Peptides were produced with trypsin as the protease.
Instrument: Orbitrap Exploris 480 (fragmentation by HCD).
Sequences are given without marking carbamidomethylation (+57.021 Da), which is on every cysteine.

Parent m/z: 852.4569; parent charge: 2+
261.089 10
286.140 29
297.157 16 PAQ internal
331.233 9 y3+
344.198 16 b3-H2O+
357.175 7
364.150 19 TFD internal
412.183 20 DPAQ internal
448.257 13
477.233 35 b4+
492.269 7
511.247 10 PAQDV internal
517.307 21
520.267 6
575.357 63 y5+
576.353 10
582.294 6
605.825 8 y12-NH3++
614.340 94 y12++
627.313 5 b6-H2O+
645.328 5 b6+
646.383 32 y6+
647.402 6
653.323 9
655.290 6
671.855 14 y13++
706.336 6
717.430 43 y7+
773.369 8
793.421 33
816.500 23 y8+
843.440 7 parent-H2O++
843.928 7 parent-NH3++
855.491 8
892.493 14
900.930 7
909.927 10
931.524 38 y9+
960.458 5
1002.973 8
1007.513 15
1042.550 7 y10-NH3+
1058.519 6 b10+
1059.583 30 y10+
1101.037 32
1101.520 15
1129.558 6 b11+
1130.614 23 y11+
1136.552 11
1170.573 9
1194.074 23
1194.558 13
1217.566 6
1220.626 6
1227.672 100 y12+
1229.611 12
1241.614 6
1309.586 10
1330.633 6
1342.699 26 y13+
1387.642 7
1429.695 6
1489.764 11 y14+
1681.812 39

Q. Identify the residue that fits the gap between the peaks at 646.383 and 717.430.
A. The peaks are 71.047 apart, matching alanine (A) with residue mass 71.037.

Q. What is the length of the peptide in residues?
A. Its length is 16 residues.

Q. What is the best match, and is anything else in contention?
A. LTFDPAQDVAAPFIAK (confident)
Probably mixed in: VADAPVWHPDVEAYDVFEGATLR (3+), giving 286.140 [b3+]; 357.175 [b4+]; 517.307 [y5+]; 793.421 [y7+]; 892.493 [y8+]; 1007.513 [y9+]; 1170.573 [y10+]; 1241.614 [y11+]; 1681.812 [y15+]